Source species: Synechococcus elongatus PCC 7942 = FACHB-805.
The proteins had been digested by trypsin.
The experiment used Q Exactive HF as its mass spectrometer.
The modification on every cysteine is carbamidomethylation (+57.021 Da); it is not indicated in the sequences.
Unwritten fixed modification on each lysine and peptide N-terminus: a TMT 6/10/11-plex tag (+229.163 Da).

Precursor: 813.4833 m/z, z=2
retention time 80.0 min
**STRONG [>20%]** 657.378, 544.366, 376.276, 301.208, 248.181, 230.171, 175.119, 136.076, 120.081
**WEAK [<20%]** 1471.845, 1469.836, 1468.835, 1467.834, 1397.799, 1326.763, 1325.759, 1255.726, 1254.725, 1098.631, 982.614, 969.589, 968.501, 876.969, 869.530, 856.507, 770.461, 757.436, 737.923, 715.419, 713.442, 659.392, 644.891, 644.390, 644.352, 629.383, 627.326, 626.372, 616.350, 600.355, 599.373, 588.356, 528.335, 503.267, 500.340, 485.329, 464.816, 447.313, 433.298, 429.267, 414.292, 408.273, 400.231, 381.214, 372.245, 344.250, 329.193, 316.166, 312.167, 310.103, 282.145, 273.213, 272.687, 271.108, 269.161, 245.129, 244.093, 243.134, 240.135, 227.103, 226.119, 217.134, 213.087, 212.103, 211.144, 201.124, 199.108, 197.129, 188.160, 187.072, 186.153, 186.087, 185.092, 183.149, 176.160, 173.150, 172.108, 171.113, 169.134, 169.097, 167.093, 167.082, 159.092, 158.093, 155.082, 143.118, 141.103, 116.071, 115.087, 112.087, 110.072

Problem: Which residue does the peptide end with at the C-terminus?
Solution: Arginine, symbol R.

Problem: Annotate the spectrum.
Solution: 112.087 (imm. R-NH3), 120.081 (imm. F), 158.093 (y1-NH3), 175.119 (y1), 226.119 (int APG), 230.171 (intact tag), 273.213 (a1), 301.208 (b1), 312.167 (y3-NH3), 316.166 (int PFA), 329.193 (y3), 344.250 (a2), 372.245 (b2), 400.231 (y4), 429.267 (b3), 500.340 (a4), 528.335 (b4), 627.326 (y6-NH3), 629.383 (a5), 644.352 (y6), 657.378 (b5), 757.436 (y7), 770.461 (b6), 856.507 (y8), 869.530 (b7), 969.589 (y9), 982.614 (b8), 1098.631 (y10), 1254.725 (y12), 1255.726 (y12 isotope), 1325.759 (y13), 1326.763 (y13 isotope)

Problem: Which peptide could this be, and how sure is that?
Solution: AAGVEIVLPFAPGR
Est. probability: 99%
Alternative assignments: none in contention

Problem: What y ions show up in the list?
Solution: y1, y3, y4, y6, y7, y8, y9, y10, y12 and y13.

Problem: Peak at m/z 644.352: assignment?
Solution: That's y6 at m/z 644.352, in other words the last 6 residues (PFAPGR), charge 1+.